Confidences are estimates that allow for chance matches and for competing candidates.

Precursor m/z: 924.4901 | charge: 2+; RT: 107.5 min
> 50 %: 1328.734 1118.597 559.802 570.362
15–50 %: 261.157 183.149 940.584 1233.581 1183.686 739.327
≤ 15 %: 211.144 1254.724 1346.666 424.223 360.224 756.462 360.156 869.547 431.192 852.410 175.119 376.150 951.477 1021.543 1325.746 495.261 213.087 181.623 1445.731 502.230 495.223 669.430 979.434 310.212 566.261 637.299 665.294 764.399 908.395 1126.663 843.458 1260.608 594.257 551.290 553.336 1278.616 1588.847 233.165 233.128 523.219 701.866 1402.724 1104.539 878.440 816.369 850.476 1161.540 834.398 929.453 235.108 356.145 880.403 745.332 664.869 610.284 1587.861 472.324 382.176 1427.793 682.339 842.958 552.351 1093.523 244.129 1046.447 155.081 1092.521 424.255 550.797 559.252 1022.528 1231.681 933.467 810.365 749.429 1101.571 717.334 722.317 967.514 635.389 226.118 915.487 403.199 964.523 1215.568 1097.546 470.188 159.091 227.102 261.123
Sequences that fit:
#1 YPDFAAGWALSVPLVNK (very strong)
Theoretical neutral mass: 1846.9618 Da
Matched intensity: 39%
Measured neutral mass: 1846.966 Da
Assigned peaks:
imm W	159.091
a(2)+	233.128
y(2)-NH3+	244.129
b(2)+	261.123
y(2)+	261.157
internal VPL	310.212
internal PDF	360.156
y(3)+	360.224
b(3)+	376.150
internal PLVN	424.255
internal PDFA	431.192
a(4)+	495.223
internal PDFAA	502.230
b(4)+	523.219
y(5)-NH3+	553.336
internal PDFAAG	559.252
a(5)+	566.261
y(5)+	570.362
b(5)+	594.257
a(6)+	637.299
b(6)+	665.294
y(6)+	669.430
b(7)+	722.317
y(7)+	756.462
y(16)++	842.958
y(16)++ isotope	843.458
y(8)+	869.547
a(8)+	880.403
b(8)+	908.395
prec-H2O++	915.487
y(9)+	940.584
b(9)+	979.434
b(10)+	1092.521
b(10)+ isotope	1093.523
y(10)+	1126.663
b(11)-H2O+	1161.540
y(11)+	1183.686
y(12)+	1254.724
b(12)-H2O+	1260.608
b(12)+	1278.616
y(15)+	1587.861
Likely also present: LFYAPTAGGPEELVPIPGNTNYAILR/3 at m/z 925.16, with y(1)+ 175.119, b(3)+ 424.223, y(4)+ 472.324, b(4)+ 495.261, y(5)+ 635.389, y(6)+ 749.429, b(7)+ 764.399, y(7)+ 850.476, b(9)+ 878.440, y(8)+ 964.523, y(9)+ 1021.543, b(11)+ 1104.539, y(10)+ 1118.597, y(11)+ 1231.681, b(12)+ 1233.581, y(12)+ 1328.734, b(13)+ 1346.666, y(13)+ 1427.793, b(14)+ 1445.731

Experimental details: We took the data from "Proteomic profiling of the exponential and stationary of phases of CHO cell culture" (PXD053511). In terms of species, the sample is from Cricetulus griseus. Digestion protease: trypsin. Instrument used: Orbitrap Eclipse. Fragmentation used: HCD.